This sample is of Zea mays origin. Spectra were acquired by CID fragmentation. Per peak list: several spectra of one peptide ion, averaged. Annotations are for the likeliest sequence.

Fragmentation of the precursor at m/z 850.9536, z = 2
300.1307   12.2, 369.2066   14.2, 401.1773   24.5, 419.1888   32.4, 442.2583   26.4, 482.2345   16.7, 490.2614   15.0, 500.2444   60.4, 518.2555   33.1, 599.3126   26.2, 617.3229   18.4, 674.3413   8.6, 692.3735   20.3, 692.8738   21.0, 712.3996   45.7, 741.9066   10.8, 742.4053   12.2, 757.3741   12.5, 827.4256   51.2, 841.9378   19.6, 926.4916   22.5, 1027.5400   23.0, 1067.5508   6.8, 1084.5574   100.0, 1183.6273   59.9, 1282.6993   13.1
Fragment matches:
442.26  y4
712.40  y7
827.43  y8
926.49  y9
1027.54  y10
1084.56  y11
1183.63  y12
1282.70  y13
692.37  y14++
741.91  y15++
419.19  b4
518.26  b5
617.32  b6
674.34  b7
300.13  b3-H2O
401.18  b4-H2O
500.24  b5-H2O
599.31  b6-H2O
757.37  b8-H2O
490.26  a5
841.94  p-H2O++
692.87  y14++ 13C
742.41  y15++ 13C
Putative IDs:
#1 MSVTVVGTVDGGRPPTK	0.99
PTMs: none
Chemical formula: C72H125N21O24S
Calculated mass: 1699.8927 Da
Backbone bonds with an ion: 10 of 16
Residues whose order the peaks leave open: M1-S2, G11-R13, P14-K17